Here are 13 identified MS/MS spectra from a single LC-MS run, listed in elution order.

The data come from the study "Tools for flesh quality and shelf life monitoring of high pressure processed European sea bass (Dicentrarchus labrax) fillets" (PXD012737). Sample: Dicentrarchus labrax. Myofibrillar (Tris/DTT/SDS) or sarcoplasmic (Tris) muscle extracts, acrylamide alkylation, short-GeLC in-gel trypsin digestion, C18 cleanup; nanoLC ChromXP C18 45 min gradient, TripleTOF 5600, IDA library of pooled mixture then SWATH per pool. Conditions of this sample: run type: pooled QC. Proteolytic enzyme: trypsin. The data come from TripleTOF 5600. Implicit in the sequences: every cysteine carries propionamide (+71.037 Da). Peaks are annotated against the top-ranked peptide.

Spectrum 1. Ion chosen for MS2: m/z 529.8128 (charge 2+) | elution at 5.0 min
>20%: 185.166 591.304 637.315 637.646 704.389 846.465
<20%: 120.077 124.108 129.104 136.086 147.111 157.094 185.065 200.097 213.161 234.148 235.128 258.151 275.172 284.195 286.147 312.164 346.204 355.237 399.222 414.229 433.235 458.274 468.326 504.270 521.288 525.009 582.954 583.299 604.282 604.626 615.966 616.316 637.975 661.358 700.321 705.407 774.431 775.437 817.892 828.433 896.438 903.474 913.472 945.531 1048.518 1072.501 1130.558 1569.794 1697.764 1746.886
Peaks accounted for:
- 147.111: y1+ +K
- 234.148: y2+ +S
- 433.235: y4+ +QA
- 504.270: y5+ +A
- 591.304: y6+ +S
- 704.389: y7+ +L
- 775.437: y8+ +A
- 846.465: y9+ +A
- 945.531: y10+ +V
- 213.161: b2+ +IV
- 284.195: b3+ +A
- 355.237: b4+ +A
- 468.326: b5+ +L
- 185.166: a2+
- 521.288: parent-NH3++
Candidates, best first: {"IVAALSAQASK": "secure, 99%"}
Precursor error: -2.0 ppm
From protein: Ornithine aminotransferase (oat, A0A8C4DZL8)
Order not fixed by the main ion series: Q8-A9

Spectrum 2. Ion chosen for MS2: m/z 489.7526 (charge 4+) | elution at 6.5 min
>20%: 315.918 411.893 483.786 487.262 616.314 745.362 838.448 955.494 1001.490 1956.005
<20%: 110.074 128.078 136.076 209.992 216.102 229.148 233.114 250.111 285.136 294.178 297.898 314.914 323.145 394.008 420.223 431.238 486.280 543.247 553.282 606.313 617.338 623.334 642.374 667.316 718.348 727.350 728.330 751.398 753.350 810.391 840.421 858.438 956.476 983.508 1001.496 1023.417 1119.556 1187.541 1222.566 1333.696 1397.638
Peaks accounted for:
- 294.178: y2+ +FK
- 431.238: y3+ +H
- 616.314: y5+ +GQ
- 745.362: y6+ +E
- 858.438: y7+ +L
- 955.494: y8+ +P
- 667.316: y11++ +TNY
- 486.280: b4+
- 623.334: b5+ +H
- 838.448: b7+ +TN
- 1001.496: b8+ +Y
- 606.313: b10++ +PL
- 727.350: y6-H2O+
- 728.330: y6-NH3+
- 840.421: y7-H2O+
- 323.145: int(GQH)
- 110.074: imm H
- 136.076: imm Y
Candidates, best first: {"RVMVHTNYPLEGQHFK": "secure, 99%"}
Precursor error: -1.2 ppm
From protein: Glycogen debranching enzyme (agla, A0A8C4DB78)
Order not fixed by the main ion series: R1-V4, T6-N7, G12-Q13, F15-K16

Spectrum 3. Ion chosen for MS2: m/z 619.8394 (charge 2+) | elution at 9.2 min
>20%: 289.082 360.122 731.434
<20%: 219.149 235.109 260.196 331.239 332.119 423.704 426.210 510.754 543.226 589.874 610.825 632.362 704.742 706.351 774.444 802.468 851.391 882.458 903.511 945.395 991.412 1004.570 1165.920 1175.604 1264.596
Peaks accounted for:
- 632.362: y6+
- 731.434: y7+ +V
- 802.468: y8+ +A
- 903.511: y9+ +T
- 1004.570: y10+ +T
- 235.109: b2+ +YA
- 610.825: parent-H2O++
Candidates, best first: {"YATTAVTASVVR": "probable, 90%"}
Precursor error: -1.9 ppm
From protein: Aspartyl aminopeptidase (dnpep, A0A8C4I9X2)
Order not fixed by the main ion series: Y1-A2, T7-R12

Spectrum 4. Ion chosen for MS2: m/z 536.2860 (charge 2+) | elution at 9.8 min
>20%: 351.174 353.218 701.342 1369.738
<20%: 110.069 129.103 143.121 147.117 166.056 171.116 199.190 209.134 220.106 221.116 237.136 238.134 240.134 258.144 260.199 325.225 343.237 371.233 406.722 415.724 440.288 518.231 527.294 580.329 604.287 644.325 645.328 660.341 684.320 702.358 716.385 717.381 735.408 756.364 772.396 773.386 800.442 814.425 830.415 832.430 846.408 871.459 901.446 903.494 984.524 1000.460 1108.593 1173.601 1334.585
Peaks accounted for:
- 604.287: y5+
- 701.342: y6+ +P
- 351.174: y6++
- 814.425: y7+ +L
- 901.446: y8+ +S
- 258.144: b3+ +GLS
- 371.233: b4+ +L
- 684.320: y6-NH3+
- 240.134: b3-H2O+
- 353.218: b4-H2O+
- 143.121: a2+
- 343.237: a4+
Candidates, best first: {"GLSLPPACSR": "probable, 90%"}
Precursor error: +3.0 ppm
Order not fixed by the main ion series: G1-L2, P6-R10

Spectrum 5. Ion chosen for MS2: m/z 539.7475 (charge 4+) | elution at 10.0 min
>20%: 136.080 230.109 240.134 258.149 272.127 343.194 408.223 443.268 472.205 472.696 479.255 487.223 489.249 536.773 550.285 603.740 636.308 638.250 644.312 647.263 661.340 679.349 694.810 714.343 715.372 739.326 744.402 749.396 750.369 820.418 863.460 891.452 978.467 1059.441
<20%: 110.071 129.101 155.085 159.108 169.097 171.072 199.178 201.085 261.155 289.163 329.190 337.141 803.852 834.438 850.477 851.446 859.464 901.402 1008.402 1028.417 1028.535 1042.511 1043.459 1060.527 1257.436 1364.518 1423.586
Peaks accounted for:
- 261.155: y2+ +NK
- 408.223: y3+ +F
- 479.255: y4+ +A
- 240.134: y4++
- 679.349: y6+ +EA
- 750.369: y7+ +A
- 863.460: y8+ +I
- 603.740: b10++
- 647.263: b11++ +S
- 739.326: b13++ +IA
- 803.852: b14++ +E
- 129.101: y1-H2O+
- 661.340: y6-H2O+
- 638.250: b11-H2O++
- 694.810: b12-H2O++
- 110.071: imm H
Candidates, best first: {"NKHM[+15.9949]NADTDYSIAEAAFNK": "probable, 90%"}
Precursor error: -1.5 ppm
From protein: Maltose/maltodextrin-binding periplasmic protein (malE, P0AEX9)
Order not fixed by the main ion series: N1-Y10, N18-K19

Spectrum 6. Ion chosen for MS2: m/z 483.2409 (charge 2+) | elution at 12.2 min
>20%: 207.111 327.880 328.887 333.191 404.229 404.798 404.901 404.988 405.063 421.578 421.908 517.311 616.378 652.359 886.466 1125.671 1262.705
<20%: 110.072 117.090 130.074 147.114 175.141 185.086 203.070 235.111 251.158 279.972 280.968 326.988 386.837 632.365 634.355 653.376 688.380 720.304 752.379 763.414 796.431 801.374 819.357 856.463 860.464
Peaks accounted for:
- 147.114: y1+ +K
- 333.191: y2+ +W
- 404.229: y3+ +A
- 517.311: y4+ +L
- 616.378: y5+ +V
- 763.414: y6+ +M[+15.9949]
- 203.070: b2+ +DS
- 819.357: b7+
Candidates, best first: {"DSM[+15.9949]VLAWK": "secure, 99%"}
Precursor error: -1.6 ppm
Order not fixed by the main ion series: D1-S2

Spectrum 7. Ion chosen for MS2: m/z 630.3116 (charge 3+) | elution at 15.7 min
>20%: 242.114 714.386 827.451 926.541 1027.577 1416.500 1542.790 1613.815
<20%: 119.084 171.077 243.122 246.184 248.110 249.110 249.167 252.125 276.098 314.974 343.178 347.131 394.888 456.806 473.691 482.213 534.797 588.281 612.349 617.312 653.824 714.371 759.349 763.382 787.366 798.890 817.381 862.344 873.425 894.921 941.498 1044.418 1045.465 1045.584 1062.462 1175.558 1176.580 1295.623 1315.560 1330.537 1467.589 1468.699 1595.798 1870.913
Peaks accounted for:
- 714.371: y6+
- 827.451: y7+ +L
- 926.541: y8+ +V
- 1027.577: y9+ +T
- 1542.790: y13+
- 1613.815: y14+ +A
- 276.098: b2+ +TC
- 862.344: b7+
- 482.213: b8++ +T
- 1062.462: b9+ +V
- 1175.558: b10+ +L
- 588.281: b10++
- 763.382: y13-NH3++
- 1595.798: y14-H2O+
- 798.890: y14-NH3++
- 473.691: b8-NH3++
- 248.110: a2+
Candidates, best first: {"TCAYTNHTVLPEALER": "probable, 90%"}
Precursor error: -1.0 ppm
Order not fixed by the main ion series: T1-C2, Y4-H7, P11-R16

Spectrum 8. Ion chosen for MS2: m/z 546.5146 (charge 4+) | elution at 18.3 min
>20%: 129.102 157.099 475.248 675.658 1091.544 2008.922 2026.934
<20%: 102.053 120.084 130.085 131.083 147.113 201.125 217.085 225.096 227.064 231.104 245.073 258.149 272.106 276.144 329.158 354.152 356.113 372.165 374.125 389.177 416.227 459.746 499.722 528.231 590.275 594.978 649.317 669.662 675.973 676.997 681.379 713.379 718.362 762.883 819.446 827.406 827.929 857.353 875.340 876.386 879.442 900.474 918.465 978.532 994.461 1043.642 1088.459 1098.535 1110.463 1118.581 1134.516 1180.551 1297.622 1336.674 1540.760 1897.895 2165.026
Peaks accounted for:
- 147.113: y1+ +K
- 475.248: y4+ +AQE
- 590.275: y5+ +D
- 718.362: y6+ +K
- 416.227: y7++ +L
- 459.746: y8++ +S
- 1297.622: y11+ +YSE
- 649.317: y11++
- 1540.760: y13+ +DK
- 827.406: y14++ +L
- 1897.895: y16+ +DE
- 2026.934: y17+ +E
- 157.099: b2+ +GV
- 130.085: y1-NH3+
- 900.474: y8-H2O+
- 2008.922: y17-H2O+
- 129.102: a2+
- 258.149: a3+
- 201.125: int(SL)
Candidates, best first: {"GVEDELDKYSESLKDAQEK": "secure, 99%"}
Precursor error: +0.7 ppm
From protein: Tropomyosin 2 (beta) (tpm2, A0A8C4DGM3)
Order not fixed by the main ion series: G1-V2, D4-E5, D7-K8, Y9-E11, A16-E18

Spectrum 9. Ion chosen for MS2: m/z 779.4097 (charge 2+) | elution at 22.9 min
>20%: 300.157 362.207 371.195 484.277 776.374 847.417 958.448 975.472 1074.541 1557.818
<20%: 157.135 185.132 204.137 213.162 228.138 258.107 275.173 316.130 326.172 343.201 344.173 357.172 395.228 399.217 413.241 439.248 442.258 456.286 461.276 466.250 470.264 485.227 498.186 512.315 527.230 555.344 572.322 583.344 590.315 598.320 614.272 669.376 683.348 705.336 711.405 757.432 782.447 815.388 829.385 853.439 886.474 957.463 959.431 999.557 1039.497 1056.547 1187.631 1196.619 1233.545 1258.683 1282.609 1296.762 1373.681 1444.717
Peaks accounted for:
- 204.137: y2+ +GK
- 275.173: y3+ +A
- 362.207: y4+ +S
- 461.276: y5+ +V
- 590.315: y6+ +E
- 705.336: y7+ +D
- 776.374: y8+ +A
- 847.417: y9+ +A
- 975.472: y10+ +Q
- 1074.541: y11+ +V
- 1187.631: y12+ +I
- 1258.683: y13+ +A
- 1373.681: y14+ +D
- 1444.717: y15+ +A
- 185.132: b2+ +IA
- 300.157: b3+ +D
- 371.195: b4+ +A
- 484.277: b5+ +I
- 583.344: b6+ +V
- 711.405: b7+ +Q
- 782.447: b8+ +A
- 1196.619: b12+
- 957.463: y10-H2O+
- 958.448: y10-NH3+
- 1056.547: y11-H2O+
- 157.135: a2+
- 343.201: a4+
- 456.286: a5+
- 1557.818: parent+
- 213.162: int(IV)
- 258.107: int(ADA)
Candidates, best first: {"IADAIVQAADEVSAGK": "secure, 99%"}
Precursor error: +0.2 ppm
From protein: Fumarate hydratase, mitochondrial (fh, A0A8P4K5Y6)
Order not fixed by the main ion series: G15-K16

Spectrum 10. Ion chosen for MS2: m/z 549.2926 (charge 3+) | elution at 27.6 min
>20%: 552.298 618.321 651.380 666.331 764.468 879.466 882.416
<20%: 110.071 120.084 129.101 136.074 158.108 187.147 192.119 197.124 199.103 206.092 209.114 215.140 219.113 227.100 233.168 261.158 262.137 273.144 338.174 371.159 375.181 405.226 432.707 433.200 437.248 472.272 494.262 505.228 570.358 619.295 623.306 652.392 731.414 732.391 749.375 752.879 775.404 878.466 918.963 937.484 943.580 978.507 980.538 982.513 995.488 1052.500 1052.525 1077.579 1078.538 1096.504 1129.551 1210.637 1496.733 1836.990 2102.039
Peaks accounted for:
- 437.248: y3+ +VYR
- 651.380: y5+ +TL
- 764.468: y6+ +I
- 980.538: y8+ +TD
- 405.226: b4+
- 552.298: b5+ +F
- 666.331: b6+ +N
- 882.416: b8+ +TD
- 995.488: b9+ +I
- 749.375: b7-H2O+
- 432.707: b8-H2O++
- 433.200: b8-NH3++
- 1078.538: b10-H2O+
- 215.140: int(IT)
- 110.071: imm H
- 136.074: imm Y
Candidates, best first: {"HIGPFNTDITLVYR": "probable, 90%"}
Precursor error: -3.9 ppm
From protein: C1q domain-containing protein (LOC127363984, A0A8P4FZY9)
Order not fixed by the main ion series: H1-P4, T7-D8, T10-L11, V12-R14

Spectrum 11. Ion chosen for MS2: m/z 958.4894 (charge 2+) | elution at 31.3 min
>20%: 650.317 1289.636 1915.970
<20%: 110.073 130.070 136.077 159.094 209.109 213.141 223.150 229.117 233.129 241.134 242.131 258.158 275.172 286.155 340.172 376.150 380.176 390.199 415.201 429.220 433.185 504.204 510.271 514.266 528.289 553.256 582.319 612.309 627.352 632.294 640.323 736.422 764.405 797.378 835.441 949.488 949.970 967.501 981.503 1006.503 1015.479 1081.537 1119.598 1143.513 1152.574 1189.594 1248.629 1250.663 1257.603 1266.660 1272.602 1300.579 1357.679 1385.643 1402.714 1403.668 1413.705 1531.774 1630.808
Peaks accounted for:
- 275.172: y3+ +GAK
- 390.199: y4+ +D
- 553.256: y5+ +Y
- 650.317: y6+ +P
- 797.378: y7+ +F
- 967.501: y9+ +GL
- 1081.537: y10+ +N
- 1152.574: y11+ +A
- 1289.636: y12+ +H
- 1402.714: y13+ +L
- 1531.774: y14+ +E
- 1630.808: y15+ +V
- 286.155: b2+ +WV
- 514.266: b4+ +VE
- 627.352: b5+ +L
- 764.405: b6+ +H
- 835.441: b7+ +A
- 949.488: b8+ +N
- 1006.503: b9+ +G
- 1119.598: b10+ +L
- 1266.660: b11+ +F
- 632.294: y6-H2O+
- 1272.602: y12-NH3+
- 1248.629: b11-H2O+
- 258.158: a2+
- 949.970: parent-NH3++
- 1915.970: parent+
- 229.117: int(VE)
- 376.150: int(PYD)
- 110.073: imm H
- 136.077: imm Y
- 159.094: imm W
Candidates, best first: {"WVVELHANGLFPYDGAK": "secure, 99%"}
Precursor error: +0.7 ppm
From protein: Glycogen debranching enzyme (agla, A0A8C4DB78)
Order not fixed by the main ion series: W1-V2, G15-K17

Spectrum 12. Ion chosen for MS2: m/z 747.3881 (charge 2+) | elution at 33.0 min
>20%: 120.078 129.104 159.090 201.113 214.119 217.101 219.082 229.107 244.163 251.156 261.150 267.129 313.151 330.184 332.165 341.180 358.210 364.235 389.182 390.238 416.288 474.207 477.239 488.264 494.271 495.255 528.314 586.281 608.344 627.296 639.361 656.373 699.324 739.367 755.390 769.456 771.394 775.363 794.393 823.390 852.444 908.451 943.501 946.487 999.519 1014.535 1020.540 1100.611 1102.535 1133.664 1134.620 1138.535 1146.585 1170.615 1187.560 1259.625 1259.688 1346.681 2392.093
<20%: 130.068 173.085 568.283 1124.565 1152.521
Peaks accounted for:
- 390.238: y3+ +DKK
- 739.367: y6+ +GYE
- 852.444: y7+ +L
- 999.519: y8+ +F
- 1146.585: y9+ +F
- 1259.688: y10+ +L
- 1346.681: y11+ +S
- 495.255: b4+
- 129.104: y1-H2O+
- 217.101: b2-H2O+
- 330.184: b3-H2O+
- 120.078: imm F
Candidates, best first: {"FSLFFLGYEDKK": "secure, 99%"}
Precursor error: +1.0 ppm
From protein: Lactoylglutathione lyase (LOC127352050, A0A8C4H2L1)
Order not fixed by the main ion series: G7-E9, D10-K12

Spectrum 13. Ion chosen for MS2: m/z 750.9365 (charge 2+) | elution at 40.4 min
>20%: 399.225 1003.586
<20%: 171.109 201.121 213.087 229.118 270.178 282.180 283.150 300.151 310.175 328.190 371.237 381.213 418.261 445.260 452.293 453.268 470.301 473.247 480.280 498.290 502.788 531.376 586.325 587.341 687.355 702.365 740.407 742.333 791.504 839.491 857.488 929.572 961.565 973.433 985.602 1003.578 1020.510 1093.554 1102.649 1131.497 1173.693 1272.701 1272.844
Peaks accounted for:
- 418.261: y4+
- 791.504: y7+ +LFL
- 1003.586: y9+ +PD
- 1102.649: y10+ +V
- 1173.693: y11+ +A
- 587.341: y11++
- 229.118: b2+ +EV
- 328.190: b3+ +V
- 399.225: b4+ +A
- 498.290: b5+ +V
- 445.260: y8-NH3++
- 310.175: b3-H2O+
- 381.213: b4-H2O+
- 480.280: b5-H2O+
- 201.121: a2+
- 470.301: a5+
- 213.087: int(PD)
- 586.325: int(PDLFL)
Candidates, best first: {"EVVAVPDLFLTAVK": "probable, 90%"}
Precursor error: -1.0 ppm
From protein: Presequence protease, mitochondrial (pitrm1, A0A8C4IBN6)
Order not fixed by the main ion series: E1-V2, P6-D7, L8-L10, T11-K14